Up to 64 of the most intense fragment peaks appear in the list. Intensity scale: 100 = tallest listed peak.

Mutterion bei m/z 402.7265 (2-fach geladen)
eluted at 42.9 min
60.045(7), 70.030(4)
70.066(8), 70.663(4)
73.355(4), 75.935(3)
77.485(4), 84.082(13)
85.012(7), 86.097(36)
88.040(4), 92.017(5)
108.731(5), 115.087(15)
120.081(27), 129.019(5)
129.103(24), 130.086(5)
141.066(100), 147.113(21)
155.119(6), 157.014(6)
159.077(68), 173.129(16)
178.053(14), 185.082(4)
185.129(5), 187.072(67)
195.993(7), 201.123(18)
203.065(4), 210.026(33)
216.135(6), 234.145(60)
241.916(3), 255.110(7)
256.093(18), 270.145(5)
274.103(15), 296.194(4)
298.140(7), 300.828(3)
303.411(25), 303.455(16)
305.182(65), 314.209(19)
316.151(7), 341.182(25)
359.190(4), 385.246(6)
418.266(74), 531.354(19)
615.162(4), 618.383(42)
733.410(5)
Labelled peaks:
y1	147.11
y2	234.15
y3	305.18
y4	418.27
y5	531.35
y6	618.38
y7	733.41
b2	187.07
b3	274.10
y1-H2O	129.10
y1-NH3	130.09
y2-H2O	216.14
y4-NH3++	201.12
b3-H2O	256.09
a2	159.08
int. LA	185.13
int. DS	203.07
int. DSL-H2O	298.14
int. SLL	314.21
int. DSL	316.15
int. SLLA	385.25
immonium S	60.05
immonium K-NH3	84.08
immonium L/I	86.10
immonium D	88.04
Best hit: ADSLLASK, 0.99
Mods: none
Formula: C34H61N9O13
Monoisotopic mass: 803.4389 Da
Precursor error: -0.5 ppm
Protein match: Uncharacterized protein, isoform A (Dvir\GJ14769, B4MEJ1)
Position in protein: 1112-1119
Order not fixed by the main ion series: none

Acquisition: Source organism: Drosophila virilis. Sample details: treatment: FLAG-only control pull-down; extract: anti-FLAG affinity purification, on-bead tryptic digest. For digestion, trypsin was used. The peptide ions were fragmented by HCD; the mass spectrometer was Q Exactive HF.